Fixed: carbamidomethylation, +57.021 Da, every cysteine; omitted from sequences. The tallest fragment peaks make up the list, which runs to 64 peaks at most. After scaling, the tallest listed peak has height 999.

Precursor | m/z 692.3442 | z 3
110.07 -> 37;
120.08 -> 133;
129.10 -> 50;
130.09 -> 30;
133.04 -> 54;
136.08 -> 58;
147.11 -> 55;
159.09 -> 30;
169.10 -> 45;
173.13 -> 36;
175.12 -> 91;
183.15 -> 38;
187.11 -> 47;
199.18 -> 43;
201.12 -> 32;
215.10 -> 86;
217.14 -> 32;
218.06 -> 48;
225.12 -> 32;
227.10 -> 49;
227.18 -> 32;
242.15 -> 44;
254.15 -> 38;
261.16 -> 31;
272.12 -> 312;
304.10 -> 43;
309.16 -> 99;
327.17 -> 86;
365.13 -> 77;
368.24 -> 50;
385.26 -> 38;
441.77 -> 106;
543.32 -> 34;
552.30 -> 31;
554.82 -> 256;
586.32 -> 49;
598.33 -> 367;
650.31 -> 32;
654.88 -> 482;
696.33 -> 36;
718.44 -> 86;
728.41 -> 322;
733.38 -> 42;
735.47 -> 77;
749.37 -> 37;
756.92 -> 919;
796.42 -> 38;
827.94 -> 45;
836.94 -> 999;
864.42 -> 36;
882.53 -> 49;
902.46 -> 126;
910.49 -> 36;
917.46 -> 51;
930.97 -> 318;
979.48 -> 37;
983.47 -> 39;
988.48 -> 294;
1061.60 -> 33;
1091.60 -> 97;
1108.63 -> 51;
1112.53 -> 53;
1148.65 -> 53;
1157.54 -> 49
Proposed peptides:
1. VDGMCGFLSPEFPPRPLR 0.99
Calculated monoisotopic mass: 2074.0128 Da
Share of listed intensity explained: 80%
From protein: 2-oxoglutarate dehydrogenase, mitochondrial (TGME49_244200, S8F732)
Location: 256-273
Neutral mass: 2074.011 Da
Peak assignments:
120.08	imm(F)
133.04	imm(C(cam))
173.13	int(LS-CO)
175.12	y1+
187.11	a2+
201.12	int(LS)
215.10	b2+
218.06	int(CG)
227.10	int(PE)
261.16	int(FL)
272.12	b3+
304.10	int(DGM)
365.13	int(CGF)
368.24	y6++
385.26	y3+
441.77	y7++
554.82	y9++
598.33	y10++
654.88	y11++
718.44	y6-NH3+
728.41	y12++
735.47	y6+
756.92	y13++
836.94	y14++
882.53	y7+
902.46	y15++
930.97	y16++
979.48	y17-H2O++
988.48	y17++
1091.60	y9-NH3+
1108.63	y9+

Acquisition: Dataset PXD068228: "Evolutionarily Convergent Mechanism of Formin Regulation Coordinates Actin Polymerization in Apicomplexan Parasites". The sample under study is from Toxoplasma gondii ME49. The digesting enzyme was trypsin. Tandem mass spectra were obtained on Orbitrap Eclipse.